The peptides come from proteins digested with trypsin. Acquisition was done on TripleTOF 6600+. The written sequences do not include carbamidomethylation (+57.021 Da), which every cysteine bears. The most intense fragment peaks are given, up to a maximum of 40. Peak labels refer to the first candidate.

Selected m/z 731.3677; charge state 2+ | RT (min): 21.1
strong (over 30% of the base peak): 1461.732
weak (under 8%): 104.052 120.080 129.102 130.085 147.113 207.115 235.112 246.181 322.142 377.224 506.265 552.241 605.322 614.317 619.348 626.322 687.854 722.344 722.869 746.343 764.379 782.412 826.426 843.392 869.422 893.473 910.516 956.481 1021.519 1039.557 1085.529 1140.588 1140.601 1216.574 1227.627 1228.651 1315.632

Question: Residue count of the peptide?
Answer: Residue count: 12.

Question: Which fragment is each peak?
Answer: 147.113: y1; 246.181: y2; 377.224: y3; 506.265: y4; 619.348: y5; 782.412: y6; 910.516: y7; 1039.557: y8; 1140.601: y9; 1227.627: y10; 614.317: y10^2; 687.854: y11^2; 235.112: b2; 322.142: b3; 552.241: b5; 843.392: b7; 956.481: b8; 1085.529: b9; 1216.574: b10; 1315.632: b11; 129.102: y1-H2O; 130.085: y1-NH3; 893.473: y7-NH3; 1021.519: y8-H2O; 605.322: y10-H2O^2; 207.115: a2; 722.869: p-NH3^2; 1461.732: p; 104.052: imm M; 120.080: imm F

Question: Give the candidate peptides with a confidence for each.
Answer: SFSTEKYIEMVK
Assignment confidence: near certain, 99%

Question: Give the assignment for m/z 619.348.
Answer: The ion observed at m/z 619.348 is y5. It represents the last 5 residues (IEMVK), charge 1+.

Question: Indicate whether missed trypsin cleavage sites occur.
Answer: Missed after K6; count 1.